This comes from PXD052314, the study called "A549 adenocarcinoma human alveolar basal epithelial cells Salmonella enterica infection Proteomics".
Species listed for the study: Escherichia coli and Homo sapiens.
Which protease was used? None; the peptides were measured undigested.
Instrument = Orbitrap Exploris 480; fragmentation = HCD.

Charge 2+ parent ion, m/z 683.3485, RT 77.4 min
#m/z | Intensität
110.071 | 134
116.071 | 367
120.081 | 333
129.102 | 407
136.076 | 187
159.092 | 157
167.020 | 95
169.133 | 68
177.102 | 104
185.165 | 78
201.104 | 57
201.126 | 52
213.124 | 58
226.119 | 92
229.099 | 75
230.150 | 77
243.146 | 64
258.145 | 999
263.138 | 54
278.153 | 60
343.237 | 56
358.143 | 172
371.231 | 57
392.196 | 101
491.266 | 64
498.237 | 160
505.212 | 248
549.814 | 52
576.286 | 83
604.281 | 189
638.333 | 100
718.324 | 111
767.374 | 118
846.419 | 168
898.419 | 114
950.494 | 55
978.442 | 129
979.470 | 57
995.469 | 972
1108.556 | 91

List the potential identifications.
SGIIPMEFVNKM (0.99)

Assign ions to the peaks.
120.081 immonium F, 201.104 internal PM-CO, 229.099 internal PM, 230.150 a3+, 243.146 internal NK, 258.145 b3+, 278.153 y2+, 358.143 internal PME, 371.231 b4+, 392.196 y3+, 491.266 y4+, 498.237 y8++, 505.212 internal PMEF, 604.281 internal PMEFV, 638.333 y5+, 718.324 internal PMEFVN, 767.374 y6+, 898.419 y7+, 978.442 y8-NH3+, 995.469 y8+, 1108.556 y9+

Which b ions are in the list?
b3 and b4.

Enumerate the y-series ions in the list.
y2, y3, y4, y5, y6, y7, y8 and y9.